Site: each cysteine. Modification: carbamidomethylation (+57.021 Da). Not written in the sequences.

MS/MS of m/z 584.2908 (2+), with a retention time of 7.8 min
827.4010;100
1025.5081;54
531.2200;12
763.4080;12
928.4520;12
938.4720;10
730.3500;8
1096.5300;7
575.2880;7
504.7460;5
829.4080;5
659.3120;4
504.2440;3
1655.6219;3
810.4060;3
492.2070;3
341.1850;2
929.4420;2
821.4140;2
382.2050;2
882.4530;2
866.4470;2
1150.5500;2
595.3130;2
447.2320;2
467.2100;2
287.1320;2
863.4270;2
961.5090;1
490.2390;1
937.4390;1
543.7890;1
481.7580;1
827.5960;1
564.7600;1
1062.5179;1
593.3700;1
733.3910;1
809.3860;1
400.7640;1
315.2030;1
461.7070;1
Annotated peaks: 287.13 is y3 +GPN | 531.22 is y5 +PM(ox) | 659.31 is y6 +K | 730.35 is y7 +A | 827.40 is y8 +P | 928.45 is y9 +T | 1025.51 is y10 +P | 1096.53 is y11 +A | 341.19 is b4 | 938.47 is b10 | 595.31 is y6-CH4SO | 763.41 is y8-CH4SO | 961.51 is y10-CH4SO | 504.24 is y10-H2O(2+) | 504.75 is y10-NH3(2+) | 863.43 is b9-H2O | 575.29 is parent-H2O(2+)
Peptide: AAPTPAKPM(ox)GPN, probability 99%
Modifications: oxidation on M9
Calculated mass: 1166.5754 Da
Precursor mass error: -7.1 ppm
Intensity explained: 84%
Neutral mass: 1166.567 Da
Cleavage: one end was not made by the enzyme
Stretches of unproven order: P8-M9, P11-N12

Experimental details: Digestion enzyme: trypsin. These spectra were measured on timsTOF Pro.